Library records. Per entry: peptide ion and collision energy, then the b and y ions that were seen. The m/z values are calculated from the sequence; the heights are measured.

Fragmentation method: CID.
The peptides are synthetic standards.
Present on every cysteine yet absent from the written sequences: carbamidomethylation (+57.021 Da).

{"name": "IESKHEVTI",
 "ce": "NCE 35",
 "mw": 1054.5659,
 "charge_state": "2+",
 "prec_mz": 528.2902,
 "mz": [823.431, 462.743, 471.748, 813.446, 407.227, 233.150, 243.134, 412.219, 942.489, 598.320, 461.261, 724.362, 726.414, 924.479, 362.685, 332.218, 595.320, 330.166, 458.261, 363.711, 298.164],
 "intensity": [100, 96, 81, 81, 55, 52, 32, 19, 12, 12, 9, 9, 6, 5, 4, 4, 3, 2, 1, 1, 1],
 "annotation": ["b7", "b8 2+", "y8 2+", "y7", "y7 2+", "y2", "b2", "b7 2+", "y8", "y5", "y4", "b6", "y6", "b8", "b6 2+", "y3", "b5", "b3", "b4", "y6 2+", "b5 2+"]}

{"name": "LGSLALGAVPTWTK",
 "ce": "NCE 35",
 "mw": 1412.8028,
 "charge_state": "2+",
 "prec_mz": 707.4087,
 "mz": [632.340, 859.467, 782.477, 972.551, 731.409, 555.350, 802.446, 683.409, 1043.588, 442.266, 612.372, 1166.657, 1267.704, 434.240, 248.160, 980.578, 535.287, 371.229, 1156.672, 578.840, 879.530, 622.356, 258.145, 650.867, 430.237, 1300.726, 1243.704, 522.298],
 "intensity": [100, 98, 41, 41, 33, 26, 25, 16, 15, 12, 7, 6, 3, 3, 3, 2, 2, 1, 1, 1, 1, 1, 1, 1, 1, 1, 1, 1],
 "annotation": ["y5", "y8", "b9", "y9", "y6", "b6", "y7", "b8", "y10", "b5", "b7", "b12", "b13", "y3", "y2", "b11", "y4", "b4", "y11", "y11 2+", "b10", "y12 2+", "b3", "y13 2+", "y8 2+", "y13", "y12", "y10 2+"]}

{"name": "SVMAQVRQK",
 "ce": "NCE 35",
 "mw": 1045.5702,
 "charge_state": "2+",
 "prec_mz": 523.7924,
 "mz": [430.742, 431.272, 729.437, 860.477, 658.399, 530.341, 365.222, 318.148, 187.108, 772.413, 900.472, 480.276, 389.185, 329.703, 275.171, 616.312, 386.710, 450.740, 517.244, 147.113, 959.545],
 "intensity": [100, 100, 32, 26, 24, 15, 13, 8, 8, 8, 6, 4, 4, 4, 2, 1, 1, 1, 1, 1, 1],
 "annotation": ["y7 2+", "y3", "y6", "y7", "y5", "y4", "y6 2+", "b3", "b2", "b7", "b8", "y8 2+", "b4", "y5 2+", "y2", "b6", "b7 2+", "b8 2+", "b5", "y1", "y8"]}

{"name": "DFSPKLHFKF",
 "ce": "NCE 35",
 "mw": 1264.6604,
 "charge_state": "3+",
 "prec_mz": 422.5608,
 "mz": [502.290, 166.086, 458.774, 578.309, 294.181, 413.216, 550.798, 263.103, 575.824, 441.250, 350.135, 289.658, 691.393, 346.200, 575.282, 819.488, 288.145, 447.187, 688.366, 344.687, 972.494, 221.128, 916.540, 825.425],
 "intensity": [100, 72, 43, 25, 23, 21, 17, 14, 13, 7, 5, 4, 2, 1, 1, 1, 1, 1, 1, 1, 1, 1, 1, 1],
 "annotation": ["y8 2+", "y1", "y7 2+", "y4", "y2", "b7 2+", "b9 2+", "b2", "y9 2+", "y3", "b3", "y4 2+", "y5", "y5 2+", "b5", "y6", "b5 2+", "b4", "b6", "b6 2+", "b8", "y3 2+", "y7", "b7"]}

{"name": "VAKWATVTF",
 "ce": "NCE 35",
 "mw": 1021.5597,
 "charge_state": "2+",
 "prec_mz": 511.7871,
 "mz": [756.440, 267.134, 556.324, 857.488, 429.248, 467.250, 852.461, 166.086, 657.372, 329.190, 724.366, 485.287, 366.202, 171.113, 299.208, 923.499, 538.287, 378.724, 243.147, 462.253],
 "intensity": [100, 89, 58, 50, 43, 38, 38, 29, 21, 17, 14, 10, 9, 8, 7, 6, 5, 3, 2, 1],
 "annotation": ["b7", "y2", "b5", "b8", "b8 2+", "y4", "y7", "y1", "b6", "b6 2+", "y6", "b4", "y3", "b2", "b3", "y8", "y5", "b7 2+", "b4 2+", "y8 2+"]}

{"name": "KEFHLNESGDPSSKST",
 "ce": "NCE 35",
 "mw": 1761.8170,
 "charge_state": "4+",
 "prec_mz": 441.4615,
 "mz": [433.199, 521.751, 519.583, 542.272, 422.225, 509.257, 545.581, 606.309, 335.193, 627.791, 497.720, 449.725, 655.356, 405.213, 129.576, 753.347, 554.741, 502.567, 389.682, 258.145, 361.172, 453.544, 476.885, 769.399, 671.307, 611.283, 898.442, 211.616, 257.138, 181.429, 300.152, 714.823, 679.813, 778.358, 778.871, 219.124, 822.387, 721.336, 328.182, 1157.522, 168.100, 994.432, 271.640, 865.390, 985.474, 1042.495],
 "intensity": [100, 76, 75, 49, 40, 17, 12, 10, 9, 9, 8, 8, 6, 6, 5, 5, 4, 4, 4, 3, 3, 2, 2, 2, 2, 1, 1, 1, 1, 1, 1, 1, 1, 1, 1, 1, 1, 1, 1, 1, 1, 1, 1, 1, 1, 1],
 "annotation": ["y9 2+", "b9 2+", "b14 3+", "b4", "y4", "y5", "y15 3+", "y6", "y3", "b11 2+", "y10 2+", "b7 2+", "b5", "b3", "b2 2+", "y14 2+", "y11 2+", "y14 3+", "y8 2+", "b2", "y7 2+", "y13 3+", "b13 3+", "b6", "b12 2+", "y12 2+", "b7", "y4 2+", "b6 3+", "b4 3+", "b7 3+", "b13 2+", "y13 2+", "y8", "b14 2+", "b5 3+", "b15 2+", "y7", "b5 2+", "b10", "y3 2+", "y10", "b4 2+", "y9", "b8", "b9"]}

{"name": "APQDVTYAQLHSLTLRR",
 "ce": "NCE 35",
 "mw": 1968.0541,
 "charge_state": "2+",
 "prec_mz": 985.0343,
 "mz": [779.447, 836.960, 900.989, 1794.950, 949.516, 729.912, 1224.601, 882.527, 897.979, 412.183, 679.389, 819.928, 1087.542, 658.436, 745.468, 1194.707, 1424.717, 1311.633, 511.251, 1638.849, 846.399, 775.362, 1123.669, 545.352, 612.299, 1458.818, 656.320, 995.611, 1672.913, 597.857, 1357.770, 1557.886, 1525.765, 763.386, 444.304, 562.338, 498.309, 974.458, 331.220, 297.156, 1800.972],
 "intensity": [100, 14, 10, 6, 5, 4, 3, 3, 3, 3, 2, 2, 2, 2, 2, 2, 2, 2, 1, 1, 1, 1, 1, 1, 1, 1, 1, 1, 1, 1, 1, 1, 1, 1, 1, 1, 1, 1, 1, 1, 1],
 "annotation": ["y13 2+", "y14 2+", "y15 2+", "b16", "y16 2+", "y12 2+", "b11", "y7", "b16 2+", "b4", "y11 2+", "b15 2+", "b10", "y5", "y6", "y10", "b13", "b12", "b5", "b15", "b8", "b7", "y9", "y4", "b6", "y12", "b12 2+", "y8", "y14", "y10 2+", "y11", "y13", "b14", "b14 2+", "y3", "y9 2+", "y8 2+", "b9", "y2", "b3", "y15"]}

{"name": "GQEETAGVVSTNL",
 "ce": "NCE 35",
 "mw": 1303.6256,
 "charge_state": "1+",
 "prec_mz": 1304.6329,
 "mz": [871.416, 772.347, 1173.538, 1059.495, 958.448, 689.383, 760.420, 861.468, 1119.553, 990.510, 632.361, 616.257, 533.293, 673.279, 444.173, 434.225, 545.220, 1247.611],
 "intensity": [100, 56, 39, 31, 28, 16, 14, 13, 8, 7, 4, 4, 4, 3, 2, 2, 2, 1],
 "annotation": ["b9", "b8", "b12", "b11", "b10", "y7", "y8", "y9", "y11", "y10", "y6", "b6", "y5", "b7", "b4", "y4", "b5", "y12"]}